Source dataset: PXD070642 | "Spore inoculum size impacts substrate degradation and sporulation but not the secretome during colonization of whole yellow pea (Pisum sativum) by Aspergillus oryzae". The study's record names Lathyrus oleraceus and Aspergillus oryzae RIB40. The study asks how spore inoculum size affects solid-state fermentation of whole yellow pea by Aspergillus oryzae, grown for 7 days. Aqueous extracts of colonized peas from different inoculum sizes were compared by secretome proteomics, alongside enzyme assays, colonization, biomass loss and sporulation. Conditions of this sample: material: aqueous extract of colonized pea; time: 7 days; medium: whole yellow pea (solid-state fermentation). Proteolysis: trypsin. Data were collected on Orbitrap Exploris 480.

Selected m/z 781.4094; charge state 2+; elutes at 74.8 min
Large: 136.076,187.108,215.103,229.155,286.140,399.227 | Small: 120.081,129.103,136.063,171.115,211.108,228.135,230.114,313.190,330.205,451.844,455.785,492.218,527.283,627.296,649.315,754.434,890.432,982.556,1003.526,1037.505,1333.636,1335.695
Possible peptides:
1. DVAIQYAEITQTPL (firm, 99%)
Modified residues: none
Error: +0.5 ppm
Intensity explained: 70%
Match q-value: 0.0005
Protein: DNA, SC038 (AO090038000471, Q2U2F8)
Residues: 269-282
Peptide ends: one end was not made by the enzyme
Residues the ladder does not order: D1-V2, Y6-E8, T10-Q11, P13-L14
Fragment ions:
136.076  imm Y
171.115  int(VA)
187.108  a2
215.103  b2
229.155  y2
230.114  int(TQ)
286.140  b3
313.190  int(AIQ)
330.205  y3
399.227  b4
527.283  b5
890.432  b8
1003.526  b9